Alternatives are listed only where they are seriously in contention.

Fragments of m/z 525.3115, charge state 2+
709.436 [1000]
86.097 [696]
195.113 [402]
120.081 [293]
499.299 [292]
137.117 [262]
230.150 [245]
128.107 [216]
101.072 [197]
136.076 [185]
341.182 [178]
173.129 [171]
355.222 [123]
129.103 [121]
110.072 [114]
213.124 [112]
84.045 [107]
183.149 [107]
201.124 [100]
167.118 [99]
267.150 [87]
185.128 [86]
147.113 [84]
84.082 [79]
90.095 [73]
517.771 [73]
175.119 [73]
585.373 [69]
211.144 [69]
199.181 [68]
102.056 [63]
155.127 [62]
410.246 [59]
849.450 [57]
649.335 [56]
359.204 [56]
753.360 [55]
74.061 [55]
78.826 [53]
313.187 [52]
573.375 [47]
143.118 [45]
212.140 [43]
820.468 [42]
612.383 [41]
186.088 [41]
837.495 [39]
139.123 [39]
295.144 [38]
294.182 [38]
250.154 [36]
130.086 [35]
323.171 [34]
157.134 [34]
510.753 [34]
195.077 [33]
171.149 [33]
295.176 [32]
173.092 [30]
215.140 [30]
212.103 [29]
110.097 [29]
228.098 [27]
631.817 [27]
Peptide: [Acetyl]-LGQPLPQVR
How sure: moderate
Observed mass: 1048.608 Da
Peaks accounted for: imm. Q-17 = 84.05, imm. L/I = 86.10, imm. Q = 101.07, a1 = 128.11, y1 = 175.12, int(PL-28) = 183.15, a2 = 185.13, int(GQ) = 186.09, b2-18 = 195.11, int(PL) = 211.14, b2 = 213.12, y4^2 = 250.15, a3 = 313.19, b3-18 = 323.17, b3 = 341.18, y6^2 = 355.22, y4 = 499.30, y5 = 612.38, y6 = 709.44, y7-17 = 820.47, y7 = 837.50

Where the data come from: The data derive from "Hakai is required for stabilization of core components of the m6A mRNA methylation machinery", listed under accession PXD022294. The analysed material came from Drosophila melanogaster. Sample details: strain: S2R+; material: cells; silac mix: Hakai knockdown (heavy) vs lacZ control knockdown (light), forward. Peptides were produced with trypsin as the protease. Run on Q Exactive Plus, fragmented with HCD.